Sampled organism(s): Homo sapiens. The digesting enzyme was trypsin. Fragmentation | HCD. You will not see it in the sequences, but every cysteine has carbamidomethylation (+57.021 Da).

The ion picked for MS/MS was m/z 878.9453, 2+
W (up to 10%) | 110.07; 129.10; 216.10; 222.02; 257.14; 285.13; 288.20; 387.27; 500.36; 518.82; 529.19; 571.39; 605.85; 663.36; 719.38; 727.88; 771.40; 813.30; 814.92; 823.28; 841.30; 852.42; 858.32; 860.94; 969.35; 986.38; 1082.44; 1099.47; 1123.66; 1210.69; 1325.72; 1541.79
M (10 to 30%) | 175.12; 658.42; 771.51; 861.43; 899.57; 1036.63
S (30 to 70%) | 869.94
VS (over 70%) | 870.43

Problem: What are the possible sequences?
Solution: QSSEDSSHQISALVLR
Match probability: 99%
Close rivals: -

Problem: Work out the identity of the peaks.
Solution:
110.07 imm. H
175.12 y1
216.10 b2
288.20 y2
387.27 y3
500.36 y4
518.82 y9++
529.19 b5-H2O
571.39 y5
605.85 y11++
658.42 y6
663.36 y12++
727.88 y13++
771.40 y14++
771.51 y7
814.92 y15++
841.30 b8-NH3
858.32 b8
869.94 parent-H2O++
870.43 parent-NH3++
899.57 y8
969.35 b9-NH3
986.38 b9
1036.63 y9
1082.44 b10-NH3
1099.47 b10
1123.66 y10
1210.69 y11
1325.72 y12
1541.79 y14

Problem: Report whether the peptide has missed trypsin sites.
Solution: No, none.

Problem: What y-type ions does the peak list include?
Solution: y1, y2, y3, y4, y5, y6, y7, y8, y9, y10, y11, y12, y13, y14 and y15.

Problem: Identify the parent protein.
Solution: Rab GTPase-binding effector protein 1 (RABEP1, Q15276), residues 587 to 602.